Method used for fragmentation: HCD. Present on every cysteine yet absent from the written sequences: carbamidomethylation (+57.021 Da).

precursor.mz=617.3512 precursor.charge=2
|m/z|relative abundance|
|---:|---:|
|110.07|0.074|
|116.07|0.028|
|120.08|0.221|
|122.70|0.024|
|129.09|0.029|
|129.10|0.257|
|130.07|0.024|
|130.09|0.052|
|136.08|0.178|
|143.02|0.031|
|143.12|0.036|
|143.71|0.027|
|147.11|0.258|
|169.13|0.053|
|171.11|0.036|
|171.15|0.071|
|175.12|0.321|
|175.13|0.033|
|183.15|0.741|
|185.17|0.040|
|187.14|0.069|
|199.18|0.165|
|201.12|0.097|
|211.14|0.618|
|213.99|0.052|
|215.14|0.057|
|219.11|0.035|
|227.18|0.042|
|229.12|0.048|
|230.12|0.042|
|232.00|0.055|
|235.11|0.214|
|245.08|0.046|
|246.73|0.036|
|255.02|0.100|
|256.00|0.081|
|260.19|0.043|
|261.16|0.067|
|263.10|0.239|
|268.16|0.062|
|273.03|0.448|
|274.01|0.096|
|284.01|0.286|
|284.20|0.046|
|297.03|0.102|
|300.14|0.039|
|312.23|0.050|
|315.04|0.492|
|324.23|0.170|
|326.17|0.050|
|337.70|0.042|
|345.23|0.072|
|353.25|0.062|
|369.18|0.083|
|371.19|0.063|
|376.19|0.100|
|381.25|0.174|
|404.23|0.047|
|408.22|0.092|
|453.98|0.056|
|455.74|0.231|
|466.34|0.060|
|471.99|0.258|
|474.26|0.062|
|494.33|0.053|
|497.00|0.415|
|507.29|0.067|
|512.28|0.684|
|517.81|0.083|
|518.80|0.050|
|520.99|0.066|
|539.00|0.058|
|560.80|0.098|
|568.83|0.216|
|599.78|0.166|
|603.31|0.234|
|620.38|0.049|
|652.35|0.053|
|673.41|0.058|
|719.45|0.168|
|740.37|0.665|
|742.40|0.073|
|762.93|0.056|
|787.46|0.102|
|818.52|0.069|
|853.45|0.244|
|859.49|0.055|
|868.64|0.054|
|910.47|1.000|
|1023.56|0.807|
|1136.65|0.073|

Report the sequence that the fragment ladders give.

Precursor m/z = 617.3512, charge = 2+, neutral mass = 1232.688 Da.

y ions: C-terminus first, starting mass water plus a proton (19.018):
y1 175.12: +156.10 = R
y3 345.23: +170.11 = a gap (could be A + V, or G + L/I, in either order)
y4 474.26: +129.03 = E
y5 603.31: +129.05 = E
y6 740.37: +137.06 = H
y7 853.45: +113.08 = L/I
y8 910.47: +57.02 = G
y9 1023.56: +113.09 = L/I
y10 1136.65: +113.09 = L/I
Interval from the last y ion to the full peptide (MH+): 97.05 = P

The b-ion series, read from the N-terminus, with a start of 1.007 (one proton):
b2 211.14: +210.13 = a gap (could be L/I + P, in either order)
b3 324.23: +113.09 = L/I
b4 381.25: +57.02 = G
b5 494.33: +113.08 = L/I

Together the steps give PLLGLHEE<170.11>R, with each open stretch written as its mass. L stands for leucine or isoleucine, which have the same mass.

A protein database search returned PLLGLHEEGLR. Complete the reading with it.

GL weighs 170.106, for the gap of 170.11.
The whole peptide comes to 1232.688 Da, against 1232.688 measured.

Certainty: 0.99
Marked peaks:
- imm(H), 110.07
- internal LG-CO, 143.12
- internal LG, 171.11
- y1+, 175.12
- a2+, 183.15
- internal LL-CO, 199.18
- b2+, 211.14
- internal LL, 227.18
- internal LLG, 284.20
- b3+, 324.23
- y3+, 345.23
- a4+, 353.25
- b4+, 381.25
- y8++, 455.74
- a5+, 466.34
- y4+, 474.26
- b5+, 494.33
- y9++, 512.28
- y10++, 568.83
- y5+, 603.31
- y6+, 740.37
- y7+, 853.45
- y8+, 910.47
- y9+, 1023.56
- y10+, 1136.65
Likely interfering peptide: EDGLVVLVFNK [z=2] - y1+ 147.11, b2+ 245.08, y2+ 261.16, y3+ 408.22, y4+ 507.29, y5+ 620.38, y6+ 719.45, y7+ 818.52